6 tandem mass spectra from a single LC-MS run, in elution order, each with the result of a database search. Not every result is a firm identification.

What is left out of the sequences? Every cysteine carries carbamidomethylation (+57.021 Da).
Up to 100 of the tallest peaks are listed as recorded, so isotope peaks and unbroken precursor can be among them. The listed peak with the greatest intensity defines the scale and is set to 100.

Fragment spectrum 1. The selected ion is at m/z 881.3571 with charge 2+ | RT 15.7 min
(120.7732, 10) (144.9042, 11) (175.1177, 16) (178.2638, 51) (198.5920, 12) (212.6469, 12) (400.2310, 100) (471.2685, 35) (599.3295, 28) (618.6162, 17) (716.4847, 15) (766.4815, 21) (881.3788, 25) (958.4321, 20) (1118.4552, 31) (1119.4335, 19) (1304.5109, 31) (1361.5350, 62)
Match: GGAGSAGGECDEDGAAPAGR
Confidence in the match: 90%
Next best: none in contention
Elemental formula: C66H104N24O31S
Theoretical neutral mass: 1760.7020 Da
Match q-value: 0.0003
Order taken from the database: G1-A6, G8-E9, D11-D13, G14-A15, P17-G19
Peaks accounted for:
175.1177 → y1
400.2310 → y4
471.2685 → y5
599.3295 → y7
958.4321 → y10
1118.4552 → y11
1304.5109 → y13
1361.5350 → y14

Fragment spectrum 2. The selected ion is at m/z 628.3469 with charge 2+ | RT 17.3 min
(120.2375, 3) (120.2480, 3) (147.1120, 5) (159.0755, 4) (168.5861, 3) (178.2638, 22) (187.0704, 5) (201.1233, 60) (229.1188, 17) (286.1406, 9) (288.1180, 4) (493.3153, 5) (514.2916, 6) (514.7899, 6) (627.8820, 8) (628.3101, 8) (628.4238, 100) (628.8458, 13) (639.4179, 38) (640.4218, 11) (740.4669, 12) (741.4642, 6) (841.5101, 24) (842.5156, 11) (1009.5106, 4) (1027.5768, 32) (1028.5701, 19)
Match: DIGETTPPVAKK
Confidence in the match: 99%
Next best: none in contention
Elemental formula: C55H94N14O19
Theoretical neutral mass: 1254.6820 Da
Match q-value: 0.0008
Order taken from the database: D1-I2, P7-K11
Peaks accounted for:
147.1120 → y1
159.0755 → internal GE-CO
187.0704 → internal GE
201.1233 → a2
229.1188 → b2
286.1406 → b3
288.1180 → internal GET
493.3153 → internal PPVAK
514.2916 → y10^2+
514.7899 → y10^2+ iso1
639.4179 → y6
640.4218 → y6 iso1
740.4669 → y7
741.4642 → y7 iso1
841.5101 → y8
842.5156 → y8 iso1
1027.5768 → y10

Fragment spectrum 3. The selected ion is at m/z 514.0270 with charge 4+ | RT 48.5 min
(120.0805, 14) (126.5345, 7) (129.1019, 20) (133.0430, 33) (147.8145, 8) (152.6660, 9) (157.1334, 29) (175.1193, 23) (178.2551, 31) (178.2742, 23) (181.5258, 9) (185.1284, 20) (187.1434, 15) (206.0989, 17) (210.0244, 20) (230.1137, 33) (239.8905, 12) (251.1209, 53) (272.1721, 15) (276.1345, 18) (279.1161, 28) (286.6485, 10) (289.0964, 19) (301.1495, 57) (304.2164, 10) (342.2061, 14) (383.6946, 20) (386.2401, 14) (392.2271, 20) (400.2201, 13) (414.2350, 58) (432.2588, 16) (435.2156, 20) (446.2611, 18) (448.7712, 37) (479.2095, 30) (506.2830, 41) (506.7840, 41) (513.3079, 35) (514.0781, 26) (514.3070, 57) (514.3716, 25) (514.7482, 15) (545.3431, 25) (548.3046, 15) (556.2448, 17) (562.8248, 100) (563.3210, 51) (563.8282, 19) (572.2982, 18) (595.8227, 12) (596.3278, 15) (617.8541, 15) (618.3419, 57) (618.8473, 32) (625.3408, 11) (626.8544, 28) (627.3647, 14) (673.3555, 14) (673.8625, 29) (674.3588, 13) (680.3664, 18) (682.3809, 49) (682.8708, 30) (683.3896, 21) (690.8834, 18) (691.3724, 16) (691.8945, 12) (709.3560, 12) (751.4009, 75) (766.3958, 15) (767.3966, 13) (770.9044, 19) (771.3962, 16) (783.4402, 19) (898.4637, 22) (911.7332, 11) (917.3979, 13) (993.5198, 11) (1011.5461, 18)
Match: TQAIVCQQLDLTHLKER
Confidence in the match: 99%
Next best: none in contention
Elemental formula: C87H149N27O28S
Theoretical neutral mass: 2052.0786 Da
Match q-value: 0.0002
Order taken from the database: T1-Q2, T12-H13, K15-E16
Peaks accounted for:
133.0430 → immonium C(cam)
157.1334 → internal AI-CO
175.1193 → y1
185.1284 → internal AI
230.1137 → b2
289.0964 → internal CQ
301.1495 → b3
386.2401 → a4
392.2271 → y6^2+
414.2350 → b4
432.2588 → y3
448.7712 → y7^2+
506.2830 → y8^2+
506.7840 → y8^2+ iso1
545.3431 → y4
562.8248 → y9^2+
617.8541 → y10-H2O^2+
618.3419 → y10-NH3^2+
618.8473 → y10-NH3^2+ iso1
626.8544 → y10^2+
690.8834 → y11^2+
770.9044 → y12^2+
783.4402 → y6

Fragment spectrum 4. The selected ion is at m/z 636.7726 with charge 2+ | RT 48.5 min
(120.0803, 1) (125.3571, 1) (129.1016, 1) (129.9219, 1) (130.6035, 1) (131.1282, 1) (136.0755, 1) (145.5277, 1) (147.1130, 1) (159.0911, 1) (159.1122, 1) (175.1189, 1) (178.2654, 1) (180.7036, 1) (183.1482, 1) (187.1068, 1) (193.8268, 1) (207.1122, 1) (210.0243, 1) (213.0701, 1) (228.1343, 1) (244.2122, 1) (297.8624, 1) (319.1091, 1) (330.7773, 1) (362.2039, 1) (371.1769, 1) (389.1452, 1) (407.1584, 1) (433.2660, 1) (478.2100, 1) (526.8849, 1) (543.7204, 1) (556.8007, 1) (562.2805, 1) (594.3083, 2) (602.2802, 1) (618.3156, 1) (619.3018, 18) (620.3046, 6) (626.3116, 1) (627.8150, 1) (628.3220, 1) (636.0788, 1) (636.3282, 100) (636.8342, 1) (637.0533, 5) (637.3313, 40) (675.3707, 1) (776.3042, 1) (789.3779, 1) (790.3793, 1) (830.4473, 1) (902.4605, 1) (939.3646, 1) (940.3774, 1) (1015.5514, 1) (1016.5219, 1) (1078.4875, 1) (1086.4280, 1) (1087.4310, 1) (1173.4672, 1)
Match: VSFYDMDHMK
Confidence in the match: 90%
Next best: none in contention
Elemental formula: C56H81N13O17S2
Theoretical neutral mass: 1271.5315 Da
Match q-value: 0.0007
Order taken from the database: D5-M9
Peaks accounted for:
120.0803 → immonium F
129.1016 → y1-H2O
136.0755 → immonium Y
147.1130 → y1
159.1122 → a2
187.1068 → b2
543.7204 → y8^2+
776.3042 → y6
939.3646 → y7
1086.4280 → y8
1087.4310 → y8 iso1
1173.4672 → y9

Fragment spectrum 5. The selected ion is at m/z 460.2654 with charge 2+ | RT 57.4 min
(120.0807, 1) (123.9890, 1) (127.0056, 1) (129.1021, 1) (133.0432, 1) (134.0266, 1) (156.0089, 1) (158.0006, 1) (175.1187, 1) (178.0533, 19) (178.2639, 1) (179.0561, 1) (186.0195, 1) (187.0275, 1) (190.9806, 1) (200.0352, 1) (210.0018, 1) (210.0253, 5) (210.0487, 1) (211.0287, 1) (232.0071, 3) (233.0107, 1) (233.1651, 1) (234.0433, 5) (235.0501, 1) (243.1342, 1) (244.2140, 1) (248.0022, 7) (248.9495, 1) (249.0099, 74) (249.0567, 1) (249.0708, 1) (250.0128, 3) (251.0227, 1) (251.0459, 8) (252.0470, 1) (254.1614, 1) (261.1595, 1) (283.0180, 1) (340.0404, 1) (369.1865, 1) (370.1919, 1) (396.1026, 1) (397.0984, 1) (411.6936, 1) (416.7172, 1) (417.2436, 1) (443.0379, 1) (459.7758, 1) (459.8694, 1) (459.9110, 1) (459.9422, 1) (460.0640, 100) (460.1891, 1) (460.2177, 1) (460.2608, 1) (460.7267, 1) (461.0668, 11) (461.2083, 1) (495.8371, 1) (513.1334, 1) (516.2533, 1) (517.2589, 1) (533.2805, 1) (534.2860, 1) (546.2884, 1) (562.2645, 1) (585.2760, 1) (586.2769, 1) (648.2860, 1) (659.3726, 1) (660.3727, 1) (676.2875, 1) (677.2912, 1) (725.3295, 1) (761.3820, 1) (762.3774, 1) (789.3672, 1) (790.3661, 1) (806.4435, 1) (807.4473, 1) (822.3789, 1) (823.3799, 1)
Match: LFLEIER
Confidence in the match: 60%
Next best: none in contention
Peaks accounted for:
120.0807 → immonium F
175.1187 → y1
233.1651 → a2
261.1595 → b2
417.2436 → y3
546.2884 → y4
659.3726 → y5
660.3727 → y5 iso1
806.4435 → y6
807.4473 → y6 iso1

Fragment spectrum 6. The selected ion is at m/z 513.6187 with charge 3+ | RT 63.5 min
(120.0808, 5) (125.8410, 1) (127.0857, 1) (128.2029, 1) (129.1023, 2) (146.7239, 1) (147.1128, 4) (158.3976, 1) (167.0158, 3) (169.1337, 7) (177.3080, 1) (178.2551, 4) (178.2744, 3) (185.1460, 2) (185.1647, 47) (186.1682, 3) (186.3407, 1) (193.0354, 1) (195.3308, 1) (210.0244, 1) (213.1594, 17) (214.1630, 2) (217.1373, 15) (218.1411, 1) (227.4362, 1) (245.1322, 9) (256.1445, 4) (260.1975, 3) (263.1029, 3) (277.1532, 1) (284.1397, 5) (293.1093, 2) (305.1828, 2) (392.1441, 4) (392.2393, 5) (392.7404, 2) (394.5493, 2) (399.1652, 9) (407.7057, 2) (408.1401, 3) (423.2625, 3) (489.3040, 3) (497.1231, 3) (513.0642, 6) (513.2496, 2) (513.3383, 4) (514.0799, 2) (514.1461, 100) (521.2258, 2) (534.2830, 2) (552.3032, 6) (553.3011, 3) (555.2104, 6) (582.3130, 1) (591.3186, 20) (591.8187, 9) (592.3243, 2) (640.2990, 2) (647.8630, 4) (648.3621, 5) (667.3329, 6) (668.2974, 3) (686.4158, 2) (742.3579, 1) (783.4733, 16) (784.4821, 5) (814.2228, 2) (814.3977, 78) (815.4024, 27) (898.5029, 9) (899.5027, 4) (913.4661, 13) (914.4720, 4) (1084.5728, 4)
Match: IMLPWDPSGKIGPK
Confidence in the match: 99%
Next best: none in contention
Elemental formula: C72H115N17O18S
Theoretical neutral mass: 1537.8327 Da
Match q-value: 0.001
Order taken from the database: I1-M2, S8-P13
Peaks accounted for:
129.1023 → y1-H2O
147.1128 → y1
217.1373 → a2
218.1411 → a2 iso1
245.1322 → b2
392.2393 → y8^2+
392.7404 → y8^2+ iso1
394.5493 → y11^3+
399.1652 → internal PWD
534.2830 → y10-NH3^2+
582.3130 → y11-H2O^2+
591.3186 → y11^2+
591.8187 → y11^2+ iso1
592.3243 → y11^2+ iso2
647.8630 → y12^2+
648.3621 → y12^2+ iso1
686.4158 → y7
783.4733 → y8
784.4821 → y8 iso1
898.5029 → y9
899.5027 → y9 iso1
1084.5728 → y10

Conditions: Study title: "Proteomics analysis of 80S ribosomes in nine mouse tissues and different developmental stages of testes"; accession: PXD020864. Organism: Mus musculus. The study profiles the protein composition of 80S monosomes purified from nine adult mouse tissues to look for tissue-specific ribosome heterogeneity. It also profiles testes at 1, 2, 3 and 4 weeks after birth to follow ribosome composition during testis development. Experimental condition: material: testis; time: adult; extract: 80S ribosome (monosome) proteins. Proteins were digested with trypsin. How were the spectra acquired? On Orbitrap Fusion Lumos, using HCD.